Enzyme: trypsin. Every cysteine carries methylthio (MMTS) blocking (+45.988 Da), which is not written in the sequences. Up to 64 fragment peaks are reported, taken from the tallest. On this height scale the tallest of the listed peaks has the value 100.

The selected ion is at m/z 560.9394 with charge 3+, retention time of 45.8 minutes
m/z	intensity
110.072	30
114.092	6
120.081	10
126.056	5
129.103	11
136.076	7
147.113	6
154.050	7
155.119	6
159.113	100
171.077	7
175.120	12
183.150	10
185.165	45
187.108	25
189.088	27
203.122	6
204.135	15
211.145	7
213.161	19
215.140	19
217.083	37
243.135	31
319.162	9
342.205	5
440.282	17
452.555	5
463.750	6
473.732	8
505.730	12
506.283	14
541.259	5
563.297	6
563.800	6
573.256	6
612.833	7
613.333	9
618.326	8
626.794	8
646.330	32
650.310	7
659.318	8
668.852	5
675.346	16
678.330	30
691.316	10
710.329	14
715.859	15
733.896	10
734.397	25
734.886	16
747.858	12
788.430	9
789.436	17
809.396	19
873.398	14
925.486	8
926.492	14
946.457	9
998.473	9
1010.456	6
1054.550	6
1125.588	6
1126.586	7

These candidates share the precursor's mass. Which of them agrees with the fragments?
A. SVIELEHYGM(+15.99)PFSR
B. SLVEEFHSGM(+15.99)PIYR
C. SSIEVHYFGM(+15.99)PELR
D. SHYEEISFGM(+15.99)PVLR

Choice A (SVIELEHYGM(+15.99)PFSR).

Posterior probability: 99%
Identified fragments: imm. H 110.072, imm. F 120.081, imm. Y 136.076, a2 159.113, y1 175.120, b2 187.108, internal VIE 342.205, y8-CH4SO++ 473.732, y8++ 505.730, y10++ 626.794, y6-CH4SO 646.330, y11-CH4SO++ 659.318, y11++ 691.316, y6 710.329, y12-CH4SO++ 715.859, y12++ 747.858, y7-CH4SO 809.396, y7 873.398, y8-CH4SO 946.457, y8 1010.456